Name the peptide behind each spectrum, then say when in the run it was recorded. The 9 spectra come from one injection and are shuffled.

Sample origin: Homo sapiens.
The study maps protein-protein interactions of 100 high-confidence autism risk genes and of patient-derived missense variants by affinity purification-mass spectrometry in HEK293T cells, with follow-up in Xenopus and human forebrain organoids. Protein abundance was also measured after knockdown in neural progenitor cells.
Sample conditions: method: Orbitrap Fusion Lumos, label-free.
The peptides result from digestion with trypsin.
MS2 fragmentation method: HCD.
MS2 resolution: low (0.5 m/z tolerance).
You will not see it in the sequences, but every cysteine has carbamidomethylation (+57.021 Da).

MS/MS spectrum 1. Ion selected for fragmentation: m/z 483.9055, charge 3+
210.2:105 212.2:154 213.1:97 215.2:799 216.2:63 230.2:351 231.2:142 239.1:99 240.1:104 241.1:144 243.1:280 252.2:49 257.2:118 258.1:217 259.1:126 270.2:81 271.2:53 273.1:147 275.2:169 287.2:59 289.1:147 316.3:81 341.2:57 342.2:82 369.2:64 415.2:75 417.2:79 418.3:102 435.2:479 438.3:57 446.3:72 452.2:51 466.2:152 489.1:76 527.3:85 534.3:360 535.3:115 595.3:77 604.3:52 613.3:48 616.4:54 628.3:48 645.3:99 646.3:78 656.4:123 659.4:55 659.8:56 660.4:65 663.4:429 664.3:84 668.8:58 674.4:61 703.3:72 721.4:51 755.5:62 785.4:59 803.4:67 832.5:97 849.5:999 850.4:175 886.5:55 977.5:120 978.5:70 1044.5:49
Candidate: LEETKWEVCQK, 99%
Marked peaks:
210.2 105 none
212.2 154 none
213.1 97 none
215.2 799 a2
216.2 63 none
230.2 351 none
231.2 142 none
239.1 99 none
240.1 104 none
241.1 144 none
243.1 280 b2
252.2 49 none
257.2 118 y2-H2O
258.1 217 y2-NH3
259.1 126 none
270.2 81 none
271.2 53 none
273.1 147 none
275.2 169 y2
287.2 59 none
289.1 147 none
316.3 81 none
341.2 57 none
342.2 82 none
369.2 64 none
415.2 75 none
417.2 79 y3-H2O
418.3 102 none
435.2 479 y3
438.3 57 none
446.3 72 none
452.2 51 none
466.2 152 none
489.1 76 none
527.3 85 none
534.3 360 y4
535.3 115 y4 isotope
595.3 77 y9-H2O++
604.3 52 y9++
613.3 48 none
616.4 54 none
628.3 48 none
645.3 99 y5-H2O
646.3 78 none
656.4 123 none
659.4 55 none
659.8 56 y10-H2O++
660.4 65 none
663.4 429 y5
664.3 84 y5 isotope
668.8 58 y10++
674.4 61 none
703.3 72 none
721.4 51 none
755.5 62 none
785.4 59 none
803.4 67 none
832.5 97 none
849.5 999 y6
850.4 175 y6 isotope
886.5 55 none
977.5 120 y7
978.5 70 y7 isotope
1044.5 49 none
RT (min): 25.2

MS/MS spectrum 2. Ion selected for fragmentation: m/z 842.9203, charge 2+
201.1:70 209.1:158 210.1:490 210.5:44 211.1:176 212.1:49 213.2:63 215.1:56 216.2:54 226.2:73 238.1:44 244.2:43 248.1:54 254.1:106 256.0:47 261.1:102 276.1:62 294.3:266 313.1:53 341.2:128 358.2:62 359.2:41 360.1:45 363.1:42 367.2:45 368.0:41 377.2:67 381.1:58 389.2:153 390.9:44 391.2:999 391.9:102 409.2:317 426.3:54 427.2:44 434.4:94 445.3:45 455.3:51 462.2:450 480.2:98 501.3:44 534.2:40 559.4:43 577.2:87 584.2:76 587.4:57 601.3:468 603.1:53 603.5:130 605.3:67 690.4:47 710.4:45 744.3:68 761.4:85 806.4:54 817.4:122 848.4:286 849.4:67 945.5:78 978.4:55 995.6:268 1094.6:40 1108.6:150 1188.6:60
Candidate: [Gln->pyro-Glu]-QPISAPLFSCPDKNK, 99%
Marked peaks:
201.1 70 none
209.1 158 b2
210.1 490 none
210.5 44 none
211.1 176 none
212.1 49 none
213.2 63 none
215.1 56 none
216.2 54 none
226.2 73 none
238.1 44 none
244.2 43 y2-NH3
248.1 54 none
254.1 106 none
256.0 47 none
261.1 102 y2
276.1 62 none
294.3 266 a3
313.1 53 none
341.2 128 none
358.2 62 none
359.2 41 none
360.1 45 none
363.1 42 none
367.2 45 none
368.0 41 none
377.2 67 none
381.1 58 a4
389.2 153 y3
390.9 44 none
391.2 999 b4-H2O
391.9 102 none
409.2 317 b4
426.3 54 none
427.2 44 none
434.4 94 none
445.3 45 none
455.3 51 none
462.2 450 b5-H2O
480.2 98 b5
501.3 44 none
534.2 40 none
559.4 43 b6-H2O
577.2 87 b6
584.2 76 none
587.4 57 none
601.3 468 y5
603.1 53 none
603.5 130 y10++
605.3 67 none
690.4 47 b7
710.4 45 none
744.3 68 y6-NH3
761.4 85 y6
806.4 54 none
817.4 122 none
848.4 286 y7
849.4 67 y7 isotope
945.5 78 none
978.4 55 y8-NH3
995.6 268 y8
1094.6 40 none
1108.6 150 y9
1188.6 60 y10-NH3
RT (min): 39.3

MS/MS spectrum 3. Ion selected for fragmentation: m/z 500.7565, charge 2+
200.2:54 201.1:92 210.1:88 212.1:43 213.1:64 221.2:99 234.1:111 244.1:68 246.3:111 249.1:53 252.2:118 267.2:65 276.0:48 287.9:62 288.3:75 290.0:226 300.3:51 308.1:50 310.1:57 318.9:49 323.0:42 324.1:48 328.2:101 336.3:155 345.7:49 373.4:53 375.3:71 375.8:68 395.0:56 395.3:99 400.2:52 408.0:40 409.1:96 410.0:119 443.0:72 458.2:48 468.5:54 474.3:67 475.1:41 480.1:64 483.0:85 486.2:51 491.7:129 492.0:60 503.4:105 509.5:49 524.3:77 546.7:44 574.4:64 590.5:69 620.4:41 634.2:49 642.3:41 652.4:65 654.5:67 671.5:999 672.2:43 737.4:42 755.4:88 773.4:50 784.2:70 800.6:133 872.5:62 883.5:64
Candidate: EAEPAKEAR, 99%
Marked peaks:
200.2 54 none
201.1 92 b2
210.1 88 none
212.1 43 none
213.1 64 none
221.2 99 none
234.1 111 none
244.1 68 none
246.3 111 y2
249.1 53 none
252.2 118 y4++
267.2 65 none
276.0 48 none
287.9 62 none
288.3 75 none
290.0 226 none
300.3 51 none
308.1 50 none
310.1 57 none
318.9 49 none
323.0 42 none
324.1 48 none
328.2 101 none
336.3 155 y6++
345.7 49 none
373.4 53 none
375.3 71 y3
375.8 68 none
395.0 56 none
395.3 99 none
400.2 52 none
408.0 40 none
409.1 96 none
410.0 119 none
443.0 72 none
458.2 48 none
468.5 54 none
474.3 67 none
475.1 41 none
480.1 64 none
483.0 85 none
486.2 51 none
491.7 129 precursor-H2O++
492.0 60 none
503.4 105 y4
509.5 49 none
524.3 77 none
546.7 44 none
574.4 64 y5
590.5 69 none
620.4 41 none
634.2 49 none
642.3 41 none
652.4 65 none
654.5 67 y6-NH3
671.5 999 y6
672.2 43 none
737.4 42 b7-H2O
755.4 88 b7
773.4 50 none
784.2 70 none
800.6 133 y7
872.5 62 none
883.5 64 none
RT (min): 11.7

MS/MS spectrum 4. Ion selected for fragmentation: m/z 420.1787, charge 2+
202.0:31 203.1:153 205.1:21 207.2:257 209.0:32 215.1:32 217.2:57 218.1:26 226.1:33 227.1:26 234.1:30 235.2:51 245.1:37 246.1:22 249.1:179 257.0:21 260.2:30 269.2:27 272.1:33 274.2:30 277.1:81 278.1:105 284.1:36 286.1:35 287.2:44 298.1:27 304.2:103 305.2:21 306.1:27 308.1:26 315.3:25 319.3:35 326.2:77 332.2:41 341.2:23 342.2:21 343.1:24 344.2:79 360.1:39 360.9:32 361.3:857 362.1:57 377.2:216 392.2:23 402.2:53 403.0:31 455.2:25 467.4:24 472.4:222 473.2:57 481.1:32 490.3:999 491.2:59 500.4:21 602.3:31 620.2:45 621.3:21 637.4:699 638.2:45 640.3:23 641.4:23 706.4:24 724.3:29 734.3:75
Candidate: DSFEGER, 99%
Marked peaks:
202.0 31 none
203.1 153 b2
205.1 21 none
207.2 257 none
209.0 32 none
215.1 32 none
217.2 57 none
218.1 26 none
226.1 33 none
227.1 26 none
234.1 30 none
235.2 51 none
245.1 37 none
246.1 22 none
249.1 179 none
257.0 21 none
260.2 30 none
269.2 27 none
272.1 33 none
274.2 30 none
277.1 81 none
278.1 105 none
284.1 36 none
286.1 35 none
287.2 44 y2-NH3
298.1 27 none
304.2 103 y2
305.2 21 none
306.1 27 none
308.1 26 none
315.3 25 none
319.3 35 none
326.2 77 none
332.2 41 b3-H2O
341.2 23 none
342.2 21 none
343.1 24 none
344.2 79 y3-NH3
360.1 39 none
360.9 32 none
361.3 857 y3
362.1 57 y3 isotope
377.2 216 none
392.2 23 none
402.2 53 none
403.0 31 none
455.2 25 none
467.4 24 none
472.4 222 y4-H2O
473.2 57 none
481.1 32 none
490.3 999 y4
491.2 59 y4 isotope
500.4 21 none
602.3 31 none
620.2 45 none
621.3 21 none
637.4 699 y5
638.2 45 none
640.3 23 none
641.4 23 none
706.4 24 none
724.3 29 y6
734.3 75 none
RT (min): 17.9

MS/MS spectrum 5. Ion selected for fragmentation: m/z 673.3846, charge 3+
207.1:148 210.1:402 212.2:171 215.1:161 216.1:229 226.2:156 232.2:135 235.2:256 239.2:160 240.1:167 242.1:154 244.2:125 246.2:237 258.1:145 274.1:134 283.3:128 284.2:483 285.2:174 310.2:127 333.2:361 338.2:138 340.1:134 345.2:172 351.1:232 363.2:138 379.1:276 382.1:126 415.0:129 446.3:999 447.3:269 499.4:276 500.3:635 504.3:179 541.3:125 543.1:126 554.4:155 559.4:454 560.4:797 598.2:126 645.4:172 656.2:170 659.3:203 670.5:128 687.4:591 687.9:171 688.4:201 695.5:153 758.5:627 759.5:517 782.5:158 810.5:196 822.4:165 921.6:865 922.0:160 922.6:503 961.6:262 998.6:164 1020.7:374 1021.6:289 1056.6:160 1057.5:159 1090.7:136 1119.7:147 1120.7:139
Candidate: GIIINETSAVVYAQLLTGR, 90%
Marked peaks:
207.1 148 none
210.1 402 none
212.2 171 none
215.1 161 y2-NH3
216.1 229 none
226.2 156 none
232.2 135 y2
235.2 256 none
239.2 160 none
240.1 167 none
242.1 154 none
244.2 125 none
246.2 237 none
258.1 145 none
274.1 134 none
283.3 128 none
284.2 483 b3
285.2 174 none
310.2 127 none
333.2 361 y3
338.2 138 none
340.1 134 none
345.2 172 none
351.1 232 none
363.2 138 none
379.1 276 none
382.1 126 none
415.0 129 none
446.3 999 y4
447.3 269 y4 isotope
499.4 276 none
500.3 635 b10++
504.3 179 none
541.3 125 none
543.1 126 none
554.4 155 none
559.4 454 y5
560.4 797 y10++
598.2 126 none
645.4 172 none
656.2 170 none
659.3 203 none
670.5 128 none
687.4 591 y6
687.9 171 none
688.4 201 none
695.5 153 none
758.5 627 y7
759.5 517 none
782.5 158 none
810.5 196 b8-H2O
822.4 165 none
921.6 865 y8
922.0 160 none
922.6 503 none
961.6 262 none
998.6 164 b10
1020.7 374 y9
1021.6 289 y9 isotope
1056.6 160 none
1057.5 159 none
1090.7 136 none
1119.7 147 y10
1120.7 139 none
RT (min): 52.2

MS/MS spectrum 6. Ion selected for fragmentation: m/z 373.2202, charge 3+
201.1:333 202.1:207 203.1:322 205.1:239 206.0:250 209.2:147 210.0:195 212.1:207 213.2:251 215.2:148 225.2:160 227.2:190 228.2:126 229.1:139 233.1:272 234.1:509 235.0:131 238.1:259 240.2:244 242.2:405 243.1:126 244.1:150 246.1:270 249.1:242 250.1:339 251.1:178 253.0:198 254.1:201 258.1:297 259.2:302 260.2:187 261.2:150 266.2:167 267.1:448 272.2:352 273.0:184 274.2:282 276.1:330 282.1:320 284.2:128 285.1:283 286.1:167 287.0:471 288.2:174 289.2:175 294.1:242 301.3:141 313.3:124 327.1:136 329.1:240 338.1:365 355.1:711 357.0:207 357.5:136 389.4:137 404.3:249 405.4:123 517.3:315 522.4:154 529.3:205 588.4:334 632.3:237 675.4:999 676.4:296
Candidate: ETVLSALKEK, 95%
Marked peaks:
201.1 333 none
202.1 207 none
203.1 322 a2
205.1 239 none
206.0 250 none
209.2 147 none
210.0 195 none
212.1 207 none
213.2 251 none
215.2 148 none
225.2 160 none
227.2 190 none
228.2 126 none
229.1 139 none
233.1 272 none
234.1 509 none
235.0 131 none
238.1 259 none
240.2 244 none
242.2 405 none
243.1 126 none
244.1 150 none
246.1 270 none
249.1 242 none
250.1 339 none
251.1 178 none
253.0 198 none
254.1 201 none
258.1 297 none
259.2 302 none
260.2 187 none
261.2 150 none
266.2 167 none
267.1 448 none
272.2 352 none
273.0 184 none
274.2 282 none
276.1 330 y2
282.1 320 none
284.2 128 none
285.1 283 none
286.1 167 none
287.0 471 none
288.2 174 none
289.2 175 none
294.1 242 none
301.3 141 b6++
313.3 124 none
327.1 136 none
329.1 240 none
338.1 365 y6++
355.1 711 none
357.0 207 none
357.5 136 none
389.4 137 none
404.3 249 y3
405.4 123 none
517.3 315 y4
522.4 154 none
529.3 205 none
588.4 334 y5
632.3 237 none
675.4 999 y6
676.4 296 y6 isotope
RT (min): 28.2

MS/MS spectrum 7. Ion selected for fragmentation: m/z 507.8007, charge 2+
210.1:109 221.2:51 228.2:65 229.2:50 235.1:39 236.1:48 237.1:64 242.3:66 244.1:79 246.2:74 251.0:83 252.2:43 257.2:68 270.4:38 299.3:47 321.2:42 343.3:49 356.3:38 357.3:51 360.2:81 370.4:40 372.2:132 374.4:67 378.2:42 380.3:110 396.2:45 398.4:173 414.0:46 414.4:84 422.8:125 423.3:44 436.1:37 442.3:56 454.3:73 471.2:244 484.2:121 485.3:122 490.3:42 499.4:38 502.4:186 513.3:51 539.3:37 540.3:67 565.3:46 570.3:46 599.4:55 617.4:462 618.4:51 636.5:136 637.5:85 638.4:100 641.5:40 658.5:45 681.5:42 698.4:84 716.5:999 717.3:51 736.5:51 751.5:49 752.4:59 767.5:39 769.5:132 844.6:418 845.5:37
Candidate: GLKVDQQVK, 99%
Marked peaks:
210.1 109 none
221.2 51 none
228.2 65 y2-H2O
229.2 50 none
235.1 39 none
236.1 48 none
237.1 64 none
242.3 66 none
244.1 79 none
246.2 74 y2
251.0 83 none
252.2 43 none
257.2 68 none
270.4 38 none
299.3 47 b3
321.2 42 none
343.3 49 none
356.3 38 y3-H2O
357.3 51 y3-NH3
360.2 81 none
370.4 40 none
372.2 132 none
374.4 67 y3
378.2 42 none
380.3 110 b4-H2O
396.2 45 none
398.4 173 b4
414.0 46 none
414.4 84 none
422.8 125 y7++
423.3 44 none
436.1 37 none
442.3 56 none
454.3 73 none
471.2 244 none
484.2 121 none
485.3 122 y4-NH3 or a5
490.3 42 none
499.4 38 none
502.4 186 y4
513.3 51 b5
539.3 37 none
540.3 67 none
565.3 46 none
570.3 46 none
599.4 55 y5-H2O
617.4 462 y5
618.4 51 y5 isotope
636.5 136 none
637.5 85 none
638.4 100 none
641.5 40 b6
658.5 45 none
681.5 42 none
698.4 84 y6-H2O
716.5 999 y6
717.3 51 y6 isotope
736.5 51 none
751.5 49 b7-H2O
752.4 59 b7-NH3
767.5 39 none
769.5 132 b7
844.6 418 y7
845.5 37 y7 isotope
RT (min): 17.4

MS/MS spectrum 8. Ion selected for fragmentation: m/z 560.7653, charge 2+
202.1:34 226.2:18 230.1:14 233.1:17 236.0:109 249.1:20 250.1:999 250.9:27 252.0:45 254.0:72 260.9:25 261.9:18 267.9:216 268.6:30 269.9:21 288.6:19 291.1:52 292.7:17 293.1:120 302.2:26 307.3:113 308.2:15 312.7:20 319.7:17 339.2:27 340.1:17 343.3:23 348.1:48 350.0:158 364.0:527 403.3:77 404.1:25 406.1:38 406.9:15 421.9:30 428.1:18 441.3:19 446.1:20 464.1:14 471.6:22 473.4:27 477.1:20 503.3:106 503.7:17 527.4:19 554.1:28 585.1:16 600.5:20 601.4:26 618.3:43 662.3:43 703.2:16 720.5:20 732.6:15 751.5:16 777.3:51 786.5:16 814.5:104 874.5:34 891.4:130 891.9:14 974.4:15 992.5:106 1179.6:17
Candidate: KTNGGCPVCK, 99%
Marked peaks:
202.1 34 a2
226.2 18 none
230.1 14 none
233.1 17 none
236.0 109 none
249.1 20 none
250.1 999 none
250.9 27 none
252.0 45 none
254.0 72 none
260.9 25 none
261.9 18 none
267.9 216 none
268.6 30 none
269.9 21 none
288.6 19 none
291.1 52 none
292.7 17 none
293.1 120 none
302.2 26 none
307.3 113 y2
308.2 15 none
312.7 20 none
319.7 17 none
339.2 27 none
340.1 17 none
343.3 23 none
348.1 48 none
350.0 158 none
364.0 527 none
403.3 77 none
404.1 25 none
406.1 38 y3
406.9 15 none
421.9 30 none
428.1 18 none
441.3 19 none
446.1 20 none
464.1 14 none
471.6 22 none
473.4 27 none
477.1 20 none
503.3 106 y4
503.7 17 none
527.4 19 none
554.1 28 none
585.1 16 none
600.5 20 none
601.4 26 b6-NH3
618.3 43 b6
662.3 43 none
703.2 16 none
720.5 20 y6
732.6 15 none
751.5 16 none
777.3 51 y7
786.5 16 none
814.5 104 b8
874.5 34 none
891.4 130 y8
891.9 14 none
974.4 15 none
992.5 106 y9
1179.6 17 none
RT (min): 11.6

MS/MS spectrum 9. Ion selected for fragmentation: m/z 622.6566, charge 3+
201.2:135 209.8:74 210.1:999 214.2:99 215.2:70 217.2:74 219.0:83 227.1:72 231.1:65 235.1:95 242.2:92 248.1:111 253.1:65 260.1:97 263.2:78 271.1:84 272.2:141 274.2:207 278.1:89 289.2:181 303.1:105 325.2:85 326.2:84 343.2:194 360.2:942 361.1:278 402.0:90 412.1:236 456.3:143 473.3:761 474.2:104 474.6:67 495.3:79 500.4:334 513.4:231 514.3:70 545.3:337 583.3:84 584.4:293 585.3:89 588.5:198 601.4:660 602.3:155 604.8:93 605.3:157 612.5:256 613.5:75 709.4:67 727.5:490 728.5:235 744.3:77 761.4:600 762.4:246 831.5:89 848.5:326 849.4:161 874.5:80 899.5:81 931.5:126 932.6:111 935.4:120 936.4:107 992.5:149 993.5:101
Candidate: SAIKIVDFGSSCQLGQR, 99%
Marked peaks:
201.2 135 none
209.8 74 none
210.1 999 none
214.2 99 none
215.2 70 none
217.2 74 none
219.0 83 none
227.1 72 none
231.1 65 none
235.1 95 none
242.2 92 none
248.1 111 none
253.1 65 none
260.1 97 none
263.2 78 none
271.1 84 none
272.2 141 b3
274.2 207 none
278.1 89 none
289.2 181 none
303.1 105 y2
325.2 85 none
326.2 84 none
343.2 194 y3-NH3
360.2 942 y3
361.1 278 y3 isotope
402.0 90 none
412.1 236 none
456.3 143 y4-NH3
473.3 761 y4
474.2 104 y4 isotope
474.6 67 none
495.3 79 b5-H2O
500.4 334 none
513.4 231 b5
514.3 70 b5 isotope
545.3 337 none
583.3 84 none
584.4 293 none
585.3 89 none
588.5 198 none
601.4 660 y5
602.3 155 y5 isotope
604.8 93 none
605.3 157 none
612.5 256 b6
613.5 75 b6 isotope
709.4 67 b7-H2O
727.5 490 b7
728.5 235 b7 isotope
744.3 77 y6-NH3
761.4 600 y6
762.4 246 y6 isotope
831.5 89 y7-NH3
848.5 326 y7
849.4 161 y7 isotope
874.5 80 b8
899.5 81 none
931.5 126 b9
932.6 111 none
935.4 120 y8
936.4 107 none
992.5 149 y9
993.5 101 y9 isotope
RT (min): 35.3